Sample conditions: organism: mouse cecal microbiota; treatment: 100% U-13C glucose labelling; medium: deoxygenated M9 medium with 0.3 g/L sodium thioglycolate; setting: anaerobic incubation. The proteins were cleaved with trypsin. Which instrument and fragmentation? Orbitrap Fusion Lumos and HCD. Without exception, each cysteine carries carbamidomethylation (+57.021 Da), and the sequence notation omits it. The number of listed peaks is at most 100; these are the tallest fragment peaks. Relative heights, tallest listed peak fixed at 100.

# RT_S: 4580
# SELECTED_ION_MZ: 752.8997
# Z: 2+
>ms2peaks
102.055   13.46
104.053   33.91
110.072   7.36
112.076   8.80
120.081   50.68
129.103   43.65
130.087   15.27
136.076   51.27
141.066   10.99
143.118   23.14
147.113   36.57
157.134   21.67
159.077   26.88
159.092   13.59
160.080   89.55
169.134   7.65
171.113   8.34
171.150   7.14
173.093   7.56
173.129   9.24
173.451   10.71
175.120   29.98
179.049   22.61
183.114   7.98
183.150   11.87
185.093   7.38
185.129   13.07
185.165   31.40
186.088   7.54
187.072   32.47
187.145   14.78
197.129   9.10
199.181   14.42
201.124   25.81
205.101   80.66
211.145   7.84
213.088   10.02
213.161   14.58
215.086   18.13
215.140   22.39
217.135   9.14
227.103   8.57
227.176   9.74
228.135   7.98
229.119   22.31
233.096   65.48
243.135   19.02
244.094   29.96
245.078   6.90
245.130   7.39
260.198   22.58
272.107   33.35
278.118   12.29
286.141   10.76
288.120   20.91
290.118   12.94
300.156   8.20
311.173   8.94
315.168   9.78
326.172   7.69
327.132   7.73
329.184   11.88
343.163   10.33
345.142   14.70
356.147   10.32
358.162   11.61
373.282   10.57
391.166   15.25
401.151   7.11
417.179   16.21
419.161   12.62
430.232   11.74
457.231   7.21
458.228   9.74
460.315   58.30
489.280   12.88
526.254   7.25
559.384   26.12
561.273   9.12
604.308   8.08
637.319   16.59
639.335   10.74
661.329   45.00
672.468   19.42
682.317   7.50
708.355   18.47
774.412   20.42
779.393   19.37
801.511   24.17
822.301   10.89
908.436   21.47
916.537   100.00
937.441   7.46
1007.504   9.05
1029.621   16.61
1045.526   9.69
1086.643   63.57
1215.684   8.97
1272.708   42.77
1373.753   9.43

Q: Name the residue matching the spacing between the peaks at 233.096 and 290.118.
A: A residue mass of 57.021, that of glycine (G), matches the observed gap of 57.022.

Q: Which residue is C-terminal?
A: It is lysine (K).

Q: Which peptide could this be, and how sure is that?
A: MTGEGIDELVSLIK
Reliability: 0.99

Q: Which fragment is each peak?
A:
102.055 imm. E
104.053 imm. M
129.103 y1-H2O
130.087 y1-NH3
147.113 y1
205.101 a2
215.086 b2-H2O
233.096 b2
244.094 int GEG
260.198 y2
272.107 b3-H2O
286.141 int GID
288.120 int TGE
290.118 b3
300.156 int EGI
345.142 int TGEG
358.162 int IDE
373.282 y3
391.166 a4
401.151 b4-H2O
419.161 b4
457.231 int DELV
460.315 y4
559.384 y5
672.468 y6
801.511 y7
916.537 y8
1029.621 y9
1086.643 y10
1215.684 y11
1272.708 y12
1373.753 y13

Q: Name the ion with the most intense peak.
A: It is y8 at m/z 916.537: the last 8 residues (DELVSLIK), charge 1+.